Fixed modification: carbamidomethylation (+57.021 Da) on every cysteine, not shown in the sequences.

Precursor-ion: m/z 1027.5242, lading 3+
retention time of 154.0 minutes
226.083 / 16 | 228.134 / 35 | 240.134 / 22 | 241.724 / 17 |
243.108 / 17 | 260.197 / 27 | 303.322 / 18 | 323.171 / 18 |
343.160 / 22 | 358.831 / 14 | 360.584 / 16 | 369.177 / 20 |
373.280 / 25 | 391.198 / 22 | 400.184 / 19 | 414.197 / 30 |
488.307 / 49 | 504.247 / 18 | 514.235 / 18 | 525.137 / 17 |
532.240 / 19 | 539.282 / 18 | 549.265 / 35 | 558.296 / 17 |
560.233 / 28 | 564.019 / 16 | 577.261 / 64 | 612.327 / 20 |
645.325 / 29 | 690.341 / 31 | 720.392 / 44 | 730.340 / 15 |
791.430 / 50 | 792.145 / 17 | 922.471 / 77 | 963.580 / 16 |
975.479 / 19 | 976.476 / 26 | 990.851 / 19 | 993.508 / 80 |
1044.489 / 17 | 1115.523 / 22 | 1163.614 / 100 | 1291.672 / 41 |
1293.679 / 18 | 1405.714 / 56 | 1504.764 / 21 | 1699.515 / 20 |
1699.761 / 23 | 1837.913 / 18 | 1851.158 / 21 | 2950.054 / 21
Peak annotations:
* 228.13 = internal LN
* 243.11 = internal NGA
* 260.20 = y2
* 343.16 = internal DLN
* 373.28 = y3
* 391.20 = internal LNY
* 414.20 = b4
* 488.31 = y4
* 549.27 = a5
* 560.23 = b5-NH3
* 577.26 = b5
* 690.34 = b6
* 720.39 = y6
* 730.34 = b7-NH3
* 791.43 = y7
* 922.47 = y8
* 975.48 = b9
* 976.48 = y9-NH3
* 993.51 = y9
* 1115.52 = b11-H2O
* 1163.61 = y11
* 1291.67 = y13
* 1405.71 = y14
ID: ADLNYIGLDGTIGCLVNGAGLAMATMDIIK 99%
PTMs: only the fixed ones | Error: +3.7 ppm | Bond coverage: 14 of 29 | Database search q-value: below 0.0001 | Stretches of unproven order: A1-N4, G7-D9, G10-V16, G18-A19, G20-L21, T25-M26, I29-K30

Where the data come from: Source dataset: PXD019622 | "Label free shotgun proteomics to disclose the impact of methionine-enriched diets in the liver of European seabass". Biological source: Dicentrarchus labrax. The sample: material: liver; time: 85 days of feeding. Enzymatic digestion was performed using trypsin. Spectrometer: Q Exactive.